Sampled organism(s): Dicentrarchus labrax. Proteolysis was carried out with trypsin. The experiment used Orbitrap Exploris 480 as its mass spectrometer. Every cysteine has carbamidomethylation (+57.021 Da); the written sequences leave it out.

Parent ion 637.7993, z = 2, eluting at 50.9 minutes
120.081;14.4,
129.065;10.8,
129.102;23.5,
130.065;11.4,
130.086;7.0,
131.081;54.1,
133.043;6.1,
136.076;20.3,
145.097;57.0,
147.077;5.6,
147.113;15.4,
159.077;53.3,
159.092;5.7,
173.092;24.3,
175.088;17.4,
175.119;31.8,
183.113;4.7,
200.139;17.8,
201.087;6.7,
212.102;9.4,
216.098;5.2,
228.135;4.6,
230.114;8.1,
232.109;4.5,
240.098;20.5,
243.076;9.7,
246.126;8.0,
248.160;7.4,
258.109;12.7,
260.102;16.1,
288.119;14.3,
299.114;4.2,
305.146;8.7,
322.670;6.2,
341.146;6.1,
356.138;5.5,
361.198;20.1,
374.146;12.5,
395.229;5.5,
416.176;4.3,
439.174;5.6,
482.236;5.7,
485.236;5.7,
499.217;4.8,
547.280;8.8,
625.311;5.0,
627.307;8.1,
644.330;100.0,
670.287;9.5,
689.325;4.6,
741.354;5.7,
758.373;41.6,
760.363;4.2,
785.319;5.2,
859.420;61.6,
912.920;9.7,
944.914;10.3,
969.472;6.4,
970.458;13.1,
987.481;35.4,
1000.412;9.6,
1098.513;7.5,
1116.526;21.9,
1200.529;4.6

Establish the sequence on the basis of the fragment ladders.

The uncharged mass of the precursor at m/z 637.7993 (2+) is 1273.584 Da.

The y ladder begins at 19.018 (water plus a proton) and is read from the C-terminus:
y1 175.119: +156.101 = R
y2 361.198: +186.079 = W
y3 547.280: +186.082 = W
y4 644.330: +97.050 = P
y5 758.373: +114.043 = N
y6 859.420: +101.047 = T
y7 987.481: +128.061 = Q
y8 1116.526: +129.045 = E
Gap between the last y ion and the whole peptide (MH+): 158.07 = a gap that may be A + S, or G + T (this step gives no order)

b-ion ladder, read starting at the N-terminus, from a single proton (1.007):
b2 159.077: +158.070 = a gap that may be A + S, or G + T (this step gives no order)
b3 288.119: +129.042 = E
b4 416.176: +128.057 = Q

Together the steps give <gap 158.070>EQTNPWWR, with each open stretch written as its mass.

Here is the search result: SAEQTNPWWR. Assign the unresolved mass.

SA accounts for the 158.070 gap (calc. 158.069).
Whole peptide: calculated 1273.584 Da, measured 1273.584.

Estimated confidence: high
Matched peaks:
a2 131.081
b2 159.077
imm W 159.092
internal AE-CO 173.092
y1 175.119
internal AE 201.087
internal NP 212.102
internal TN 216.098
internal QT 230.114
internal EQ-H2O 240.098
internal EQ 258.109
b3 288.119
y2 361.198
b4 416.176
y7-H2O²⁺ 485.236
b5-H2O 499.217
y3 547.280
y4-NH3 627.307
y4 644.330
y5 758.373
y6 859.420
y7-H2O 969.472
y7-NH3 970.458
y7 987.481
y8-H2O 1098.513
y8 1116.526